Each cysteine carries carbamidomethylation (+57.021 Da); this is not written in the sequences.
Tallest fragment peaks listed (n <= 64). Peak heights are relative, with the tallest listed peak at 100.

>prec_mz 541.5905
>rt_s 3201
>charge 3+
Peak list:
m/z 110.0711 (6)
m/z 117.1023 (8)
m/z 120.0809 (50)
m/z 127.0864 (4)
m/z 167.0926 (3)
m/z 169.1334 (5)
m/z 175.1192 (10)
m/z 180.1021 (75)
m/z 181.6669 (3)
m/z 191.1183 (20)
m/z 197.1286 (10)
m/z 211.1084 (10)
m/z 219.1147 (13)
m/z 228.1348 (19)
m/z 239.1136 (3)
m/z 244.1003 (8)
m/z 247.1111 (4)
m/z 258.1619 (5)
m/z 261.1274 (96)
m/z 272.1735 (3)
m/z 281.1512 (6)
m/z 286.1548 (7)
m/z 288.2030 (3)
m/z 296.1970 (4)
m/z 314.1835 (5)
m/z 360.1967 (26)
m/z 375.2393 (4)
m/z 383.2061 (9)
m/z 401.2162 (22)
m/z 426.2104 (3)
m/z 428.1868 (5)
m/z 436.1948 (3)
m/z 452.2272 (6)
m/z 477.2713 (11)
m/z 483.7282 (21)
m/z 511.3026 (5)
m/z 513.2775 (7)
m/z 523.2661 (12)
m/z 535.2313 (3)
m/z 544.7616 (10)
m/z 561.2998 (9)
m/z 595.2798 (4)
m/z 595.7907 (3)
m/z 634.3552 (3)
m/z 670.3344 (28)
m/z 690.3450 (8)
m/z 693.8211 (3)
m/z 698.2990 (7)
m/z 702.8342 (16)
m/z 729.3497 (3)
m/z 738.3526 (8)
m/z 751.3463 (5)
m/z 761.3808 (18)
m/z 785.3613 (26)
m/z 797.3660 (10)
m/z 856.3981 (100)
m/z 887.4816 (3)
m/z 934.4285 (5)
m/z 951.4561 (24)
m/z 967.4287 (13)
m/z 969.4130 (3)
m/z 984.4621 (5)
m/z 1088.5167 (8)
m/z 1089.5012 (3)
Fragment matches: imm H at 110.0711, imm F at 120.0809, y1 at 175.1192, a2 at 191.1183, b2 at 219.1147, y5^2 at 281.1512, y3 at 375.2393, y9^2 at 544.7616, y5 at 561.2998, y10^2 at 595.2798, y6 at 690.3450, y13-18^2 at 693.8211, y13^2 at 702.8342, y14-18^2 at 729.3497, y14^2 at 738.3526, y7 at 761.3808, y8-17 at 934.4285, y8 at 951.4561, y9 at 1088.5167
Proposed sequence: FASGATHW[+3.9949]AEGETVR, 0.90
PTMs: oxidation to kynurenine on W8; Molecular formula: C70H103N21O24; Precursor mass error: +0.7 ppm; Cleavages seen: 10 of 14; Protein match: Pyruvate kinase (pyk, P9WKE5); Protein positions: 78-92; Species: Mycobacterium tuberculosis; Measured neutral mass: 1621.750 Da; Residues whose order the peaks leave open: S3-A5, G11-E12, T13-V14

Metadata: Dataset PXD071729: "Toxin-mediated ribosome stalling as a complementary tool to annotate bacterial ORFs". The sample was prepared from Mycobacterium tuberculosis H37Rv. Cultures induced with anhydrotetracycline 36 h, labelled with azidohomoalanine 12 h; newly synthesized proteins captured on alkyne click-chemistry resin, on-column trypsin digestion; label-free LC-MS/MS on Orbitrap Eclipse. Enzyme: trypsin. The instrument was Orbitrap Eclipse.